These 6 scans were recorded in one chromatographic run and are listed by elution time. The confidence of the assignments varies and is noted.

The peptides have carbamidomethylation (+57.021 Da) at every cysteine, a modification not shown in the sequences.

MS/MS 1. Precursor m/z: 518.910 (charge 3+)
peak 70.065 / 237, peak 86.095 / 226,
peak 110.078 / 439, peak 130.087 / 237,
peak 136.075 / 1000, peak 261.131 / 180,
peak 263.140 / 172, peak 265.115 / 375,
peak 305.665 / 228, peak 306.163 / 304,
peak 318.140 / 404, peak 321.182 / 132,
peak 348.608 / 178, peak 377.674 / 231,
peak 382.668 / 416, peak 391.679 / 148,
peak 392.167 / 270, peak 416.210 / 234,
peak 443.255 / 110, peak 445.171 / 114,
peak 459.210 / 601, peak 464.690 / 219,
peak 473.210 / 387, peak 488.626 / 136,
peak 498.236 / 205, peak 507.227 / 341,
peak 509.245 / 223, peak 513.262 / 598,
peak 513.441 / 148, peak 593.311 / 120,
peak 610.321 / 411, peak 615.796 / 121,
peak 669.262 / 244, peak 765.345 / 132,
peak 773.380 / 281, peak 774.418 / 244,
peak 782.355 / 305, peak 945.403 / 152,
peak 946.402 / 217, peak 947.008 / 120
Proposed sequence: CFHHSIYPPPGDK
Chance of being right: 0.99
Bonds covered: 6 of 12
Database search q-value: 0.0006
Taxon: Equus caballus
Residues whose order the peaks leave open: C1-H3, H4-S5, P10-K13
Fragment annotation: 70.065: imm. P | 86.095: imm. L/I | 130.087: y1-NH3 | 136.075: imm. Y | 305.665: y6++ | 382.668: b6-H2O++ | 391.679: b6++ | 416.210: y4 | 445.171: b3 | 473.210: b7++ | 513.262: y5 | 610.321: y6 | 615.796: y11-NH3++ | 669.262: b5 | 773.380: y7 | 782.355: b6 | 945.403: b7

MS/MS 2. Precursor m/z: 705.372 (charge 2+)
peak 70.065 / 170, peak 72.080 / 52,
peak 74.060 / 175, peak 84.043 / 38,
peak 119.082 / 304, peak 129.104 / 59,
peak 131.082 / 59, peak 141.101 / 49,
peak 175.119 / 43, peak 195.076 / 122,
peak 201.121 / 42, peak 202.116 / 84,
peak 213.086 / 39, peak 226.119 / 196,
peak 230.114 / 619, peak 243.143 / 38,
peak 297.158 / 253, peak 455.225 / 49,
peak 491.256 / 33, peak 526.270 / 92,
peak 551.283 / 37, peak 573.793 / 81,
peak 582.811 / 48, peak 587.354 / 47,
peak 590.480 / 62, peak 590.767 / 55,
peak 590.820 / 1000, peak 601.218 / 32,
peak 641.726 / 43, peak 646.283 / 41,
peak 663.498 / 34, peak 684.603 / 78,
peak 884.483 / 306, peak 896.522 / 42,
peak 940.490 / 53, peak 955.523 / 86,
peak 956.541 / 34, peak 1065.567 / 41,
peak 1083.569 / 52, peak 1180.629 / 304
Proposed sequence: TQPQAPAEAEVLR
Chance of being right: 0.99
Bonds covered: 6 of 12
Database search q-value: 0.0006
Residues whose order the peaks leave open: T1-Q2, P6-E8, A9-L12
Fragment annotation: 70.065: imm. P | 72.080: imm. V | 74.060: a1 | 175.119: y1 | 202.116: a2 | 213.086: b2-NH3 | 226.119: internal-QP | 230.114: b2 | 297.158: internal-PQA | 455.225: b4 | 526.270: b5 | 587.354: y5 | 590.820: y11++ | 884.483: y8 | 955.523: y9 | 1065.567: y10-H2O | 1083.569: y10 | 1180.629: y11

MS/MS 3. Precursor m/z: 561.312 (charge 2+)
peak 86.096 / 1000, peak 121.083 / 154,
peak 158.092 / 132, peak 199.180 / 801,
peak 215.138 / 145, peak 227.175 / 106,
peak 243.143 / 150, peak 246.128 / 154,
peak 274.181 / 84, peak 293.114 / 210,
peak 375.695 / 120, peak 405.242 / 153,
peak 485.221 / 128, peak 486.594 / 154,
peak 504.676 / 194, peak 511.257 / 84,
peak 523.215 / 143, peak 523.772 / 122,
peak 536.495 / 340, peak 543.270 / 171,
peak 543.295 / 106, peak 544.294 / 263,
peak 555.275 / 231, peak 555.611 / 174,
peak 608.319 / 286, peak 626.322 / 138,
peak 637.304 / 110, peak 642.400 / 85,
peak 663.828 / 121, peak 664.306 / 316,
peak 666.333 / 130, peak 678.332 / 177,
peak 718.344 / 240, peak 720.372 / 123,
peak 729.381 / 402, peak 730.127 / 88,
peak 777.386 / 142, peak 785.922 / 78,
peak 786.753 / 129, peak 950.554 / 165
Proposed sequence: none found

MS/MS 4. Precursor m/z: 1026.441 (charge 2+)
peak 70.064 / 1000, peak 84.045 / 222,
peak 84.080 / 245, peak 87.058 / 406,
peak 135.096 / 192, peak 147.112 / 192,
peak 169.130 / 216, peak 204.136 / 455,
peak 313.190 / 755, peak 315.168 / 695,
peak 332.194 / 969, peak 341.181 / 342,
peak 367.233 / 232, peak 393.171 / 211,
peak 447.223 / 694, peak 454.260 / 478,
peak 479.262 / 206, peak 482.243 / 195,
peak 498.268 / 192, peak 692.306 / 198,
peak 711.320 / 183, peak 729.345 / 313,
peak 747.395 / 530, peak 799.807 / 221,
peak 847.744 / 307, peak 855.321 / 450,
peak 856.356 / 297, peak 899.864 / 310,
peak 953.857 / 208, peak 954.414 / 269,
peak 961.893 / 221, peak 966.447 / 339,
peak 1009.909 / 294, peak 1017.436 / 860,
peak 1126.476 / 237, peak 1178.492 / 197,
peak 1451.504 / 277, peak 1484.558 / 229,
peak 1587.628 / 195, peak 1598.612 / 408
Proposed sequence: unknown

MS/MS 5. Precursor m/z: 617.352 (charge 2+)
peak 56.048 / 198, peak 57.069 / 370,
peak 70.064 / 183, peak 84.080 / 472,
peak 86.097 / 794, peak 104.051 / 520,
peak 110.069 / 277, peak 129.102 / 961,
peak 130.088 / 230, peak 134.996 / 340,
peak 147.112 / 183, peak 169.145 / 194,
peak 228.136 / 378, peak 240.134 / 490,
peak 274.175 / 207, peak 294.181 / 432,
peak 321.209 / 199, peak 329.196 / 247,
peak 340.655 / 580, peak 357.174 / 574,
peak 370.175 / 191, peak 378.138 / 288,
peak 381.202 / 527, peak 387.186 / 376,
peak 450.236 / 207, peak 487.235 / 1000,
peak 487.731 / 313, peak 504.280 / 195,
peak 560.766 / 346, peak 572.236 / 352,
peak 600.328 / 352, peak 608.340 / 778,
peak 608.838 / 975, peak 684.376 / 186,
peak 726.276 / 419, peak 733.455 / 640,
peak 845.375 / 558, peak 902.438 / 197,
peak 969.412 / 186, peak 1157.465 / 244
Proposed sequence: EKENLVQVFK
Chance of being right: 0.90
Bonds covered: 4 of 9
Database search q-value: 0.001
Taxon: Equus caballus
Residues whose order the peaks leave open: E1-E3, L5-V8
Fragment annotation: 84.080: imm. K-NH3 | 86.097: imm. L/I | 129.102: y1-H2O | 130.088: y1-NH3 | 147.112: y1 | 240.134: b2-H2O | 294.181: y2 | 357.174: internal-ENL | 387.186: b3 | 504.280: y4-NH3 | 608.340: precursor-H2O++ | 608.838: precursor-NH3++ | 733.455: y6

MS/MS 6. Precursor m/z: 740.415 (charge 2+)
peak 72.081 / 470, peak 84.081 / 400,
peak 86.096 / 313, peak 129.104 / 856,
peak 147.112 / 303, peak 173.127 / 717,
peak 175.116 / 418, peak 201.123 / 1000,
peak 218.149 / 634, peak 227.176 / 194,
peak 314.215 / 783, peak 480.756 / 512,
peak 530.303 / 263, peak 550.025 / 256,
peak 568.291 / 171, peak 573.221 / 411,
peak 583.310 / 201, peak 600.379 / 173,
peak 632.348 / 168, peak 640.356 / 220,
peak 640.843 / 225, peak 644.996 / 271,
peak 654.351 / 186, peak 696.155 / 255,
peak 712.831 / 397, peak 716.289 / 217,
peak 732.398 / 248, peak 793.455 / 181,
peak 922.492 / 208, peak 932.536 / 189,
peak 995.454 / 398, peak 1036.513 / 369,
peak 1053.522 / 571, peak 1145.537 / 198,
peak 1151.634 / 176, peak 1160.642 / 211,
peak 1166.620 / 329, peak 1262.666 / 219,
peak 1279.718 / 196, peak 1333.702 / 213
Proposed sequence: unknown

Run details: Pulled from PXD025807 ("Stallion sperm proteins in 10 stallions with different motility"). Organism of origin: Equus caballus. Digestion protease: trypsin. Peptides were fragmented with CID.